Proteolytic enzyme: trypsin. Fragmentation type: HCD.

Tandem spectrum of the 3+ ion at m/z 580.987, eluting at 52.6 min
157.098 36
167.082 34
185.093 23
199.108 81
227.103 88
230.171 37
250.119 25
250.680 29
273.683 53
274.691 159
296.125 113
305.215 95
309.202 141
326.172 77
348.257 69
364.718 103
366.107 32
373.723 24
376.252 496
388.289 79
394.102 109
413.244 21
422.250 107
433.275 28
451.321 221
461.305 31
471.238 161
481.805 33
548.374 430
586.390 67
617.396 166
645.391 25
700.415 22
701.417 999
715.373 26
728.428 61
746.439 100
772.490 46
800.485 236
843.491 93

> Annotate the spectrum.
y1 +K[TMTpro]	451.321
y2 +P	548.374
y2++	274.691
y3 +S[Phospho]	715.373
y5++ +PE	471.238
b1 +[TMTpro]-A	376.252
b3 +PL	586.390
b4 +D	701.417
b5 +V	800.485
y3-H3PO4	617.396
y3-H3PO4++	309.202
y4-H3PO4	746.439
y4-H3PO4++	373.723
y5-H3PO4	843.491
y5-H3PO4++	422.250
a1	348.257
a5	772.490
PE-CO internal	199.108
PE internal	227.103
PLD internal	326.172
PES[Phospho] internal	394.102
cleaved tag	305.215

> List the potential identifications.
[TMTpro]-APLDVPES[Phospho]PK[TMTpro] [99%]

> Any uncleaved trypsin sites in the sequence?
No.

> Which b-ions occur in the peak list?
b1, b3, b4 and b5.